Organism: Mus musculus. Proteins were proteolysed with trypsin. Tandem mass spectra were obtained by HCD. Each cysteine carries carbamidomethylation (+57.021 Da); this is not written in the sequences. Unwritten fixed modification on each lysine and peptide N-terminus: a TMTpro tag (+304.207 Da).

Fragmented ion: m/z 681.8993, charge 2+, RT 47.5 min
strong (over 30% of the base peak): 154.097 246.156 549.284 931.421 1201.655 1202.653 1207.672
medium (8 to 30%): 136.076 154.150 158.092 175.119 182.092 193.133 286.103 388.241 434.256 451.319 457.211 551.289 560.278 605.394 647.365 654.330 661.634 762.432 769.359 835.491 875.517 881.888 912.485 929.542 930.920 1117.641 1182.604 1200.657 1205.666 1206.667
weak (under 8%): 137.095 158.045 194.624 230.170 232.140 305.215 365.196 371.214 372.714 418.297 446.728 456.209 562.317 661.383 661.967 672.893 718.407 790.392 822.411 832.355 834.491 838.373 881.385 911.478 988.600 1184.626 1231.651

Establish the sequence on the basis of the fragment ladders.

At charge 2+, a precursor m/z of 681.8993 gives a neutral mass of 1361.784 Da.

y ladder, read from the C-terminal end, beginning with water plus a proton (19.018):
y1 175.119: +156.101 = R
y2 246.156: +71.037 = A
y(n) 929.542: +683.386 = a gap, left open
How far from the last y ion to MH+? 433.25 = E with the terminal +304.21

b series (read from the N-terminus; start 1.007, a proton):
b1 434.256: +433.249 = E with the terminal +304.21
b2 562.317: +128.061 = Q
b3 661.383: +99.066 = V
b4 762.432: +101.049 = T
b5 875.517: +113.085 = L/I
b6 988.600: +113.083 = L/I
b7 1117.641: +129.041 = E
Final b -> MH+ less water: 227.14 = perhaps A + R, or L/I + N, or Q + V (order unknown)

Matched peptide: EQVTLLEAR. Calculated mass: 1361.784 Da. These steps cannot tell L from I.

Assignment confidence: 99%
Explained peaks:
y1 175.119
y2 246.156
y8 929.542
b1 434.256
b2 562.317
b3 661.383
b4 762.432
b5 875.517
b6 988.600
b7 1117.641
y1-NH3 158.092
precursor-H2O(2+) 672.893
intact tag 305.215